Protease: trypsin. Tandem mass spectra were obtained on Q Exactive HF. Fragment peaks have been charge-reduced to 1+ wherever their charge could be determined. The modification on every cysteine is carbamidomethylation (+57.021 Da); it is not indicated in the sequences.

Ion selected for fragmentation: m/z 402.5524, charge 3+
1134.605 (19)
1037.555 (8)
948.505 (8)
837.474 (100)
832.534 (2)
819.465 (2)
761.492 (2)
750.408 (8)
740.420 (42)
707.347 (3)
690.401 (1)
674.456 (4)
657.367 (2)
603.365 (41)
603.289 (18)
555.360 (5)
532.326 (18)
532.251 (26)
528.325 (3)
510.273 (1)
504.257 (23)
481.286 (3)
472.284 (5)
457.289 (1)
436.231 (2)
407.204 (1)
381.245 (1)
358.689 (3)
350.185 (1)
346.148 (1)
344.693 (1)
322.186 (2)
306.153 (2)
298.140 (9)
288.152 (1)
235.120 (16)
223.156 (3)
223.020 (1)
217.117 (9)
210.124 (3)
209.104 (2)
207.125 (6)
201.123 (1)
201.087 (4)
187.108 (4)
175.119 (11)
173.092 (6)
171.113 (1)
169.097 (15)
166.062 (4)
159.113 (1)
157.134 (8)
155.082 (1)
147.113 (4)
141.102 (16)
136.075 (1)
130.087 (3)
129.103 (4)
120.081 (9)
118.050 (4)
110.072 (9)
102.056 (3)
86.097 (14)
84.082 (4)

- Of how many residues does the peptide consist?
  Residue count: 11.

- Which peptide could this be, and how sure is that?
  APAEPHALPFR, 99%

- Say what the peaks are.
  y7 at 837.474, y6 at 740.420, y5 at 603.365, internal PAEPH at 532.251, y10 at 1134.605, b6 at 603.289, y4 at 532.326, internal PH at 235.120, a2 at 141.102, b2 at 169.097, L/I immonium at 86.097, y1 at 175.119, internal PAE at 298.140, H immonium at 110.072, F immonium at 120.081, y9 at 1037.555, y8-18 at 948.505, internal PH-28 at 207.125, internal AE-28 at 173.092, internal AE at 201.087, y3(2+) at 210.124, E immonium at 102.056, internal HA at 209.104, y2 at 322.186, y9-18(2+) at 510.273